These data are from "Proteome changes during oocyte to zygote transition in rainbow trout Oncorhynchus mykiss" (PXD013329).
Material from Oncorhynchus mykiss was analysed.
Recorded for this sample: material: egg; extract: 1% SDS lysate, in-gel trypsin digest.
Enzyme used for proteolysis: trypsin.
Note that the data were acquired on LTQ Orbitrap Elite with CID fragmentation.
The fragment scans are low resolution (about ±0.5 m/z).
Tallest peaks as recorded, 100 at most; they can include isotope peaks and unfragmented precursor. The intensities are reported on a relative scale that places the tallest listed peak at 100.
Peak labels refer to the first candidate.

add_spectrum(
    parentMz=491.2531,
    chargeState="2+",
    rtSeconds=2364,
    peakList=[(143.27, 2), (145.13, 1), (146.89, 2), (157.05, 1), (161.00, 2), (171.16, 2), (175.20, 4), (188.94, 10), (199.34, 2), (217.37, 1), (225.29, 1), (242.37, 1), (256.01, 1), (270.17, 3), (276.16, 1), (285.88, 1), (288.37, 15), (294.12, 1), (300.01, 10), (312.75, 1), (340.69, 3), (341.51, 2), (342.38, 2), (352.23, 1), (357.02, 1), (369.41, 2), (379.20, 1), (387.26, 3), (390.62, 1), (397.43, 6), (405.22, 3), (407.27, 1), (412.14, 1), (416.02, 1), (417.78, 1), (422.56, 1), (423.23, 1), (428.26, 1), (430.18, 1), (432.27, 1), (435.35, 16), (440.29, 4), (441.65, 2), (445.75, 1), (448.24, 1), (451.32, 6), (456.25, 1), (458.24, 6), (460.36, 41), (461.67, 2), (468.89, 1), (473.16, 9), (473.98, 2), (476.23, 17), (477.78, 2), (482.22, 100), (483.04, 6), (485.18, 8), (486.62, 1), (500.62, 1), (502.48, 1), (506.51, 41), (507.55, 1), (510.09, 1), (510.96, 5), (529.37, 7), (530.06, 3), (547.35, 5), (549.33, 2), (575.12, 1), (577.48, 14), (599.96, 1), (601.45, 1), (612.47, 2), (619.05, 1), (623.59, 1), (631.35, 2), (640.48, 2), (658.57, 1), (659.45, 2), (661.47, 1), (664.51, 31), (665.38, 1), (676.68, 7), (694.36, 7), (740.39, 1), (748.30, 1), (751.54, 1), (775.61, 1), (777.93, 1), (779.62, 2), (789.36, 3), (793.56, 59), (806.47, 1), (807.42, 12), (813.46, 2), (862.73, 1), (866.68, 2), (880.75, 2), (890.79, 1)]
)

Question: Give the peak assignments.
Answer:
m/z 175.20: y1+
m/z 188.94: b2+
m/z 288.37: y2+
m/z 300.01: b3-H2O+
m/z 387.26: b4-H2O+
m/z 397.43: y7++
m/z 405.22: b4+
m/z 435.35: y3+
m/z 458.24: b5-H2O+
m/z 476.23: b5+
m/z 482.22: prec-H2O++
m/z 506.51: y4+
m/z 507.55: y4+ isotope
m/z 529.37: b6-H2O+
m/z 547.35: b6+
m/z 577.48: y5+
m/z 664.51: y6+
m/z 665.38: y6+ isotope
m/z 694.36: b7+
m/z 789.36: b8-H2O+
m/z 793.56: y7+
m/z 807.42: b8+

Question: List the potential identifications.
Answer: TSESAAFIR (confidence 0.99)

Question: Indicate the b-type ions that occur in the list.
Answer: b2, b4, b5, b6, b7 and b8.

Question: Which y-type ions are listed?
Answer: y1, y2, y3, y4, y5, y6 and y7.

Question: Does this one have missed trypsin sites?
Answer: No missed cleavages.

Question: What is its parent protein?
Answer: Vitellogenin (vtg1, Q92093), residues 1006 to 1014 (shared; other genes: 42).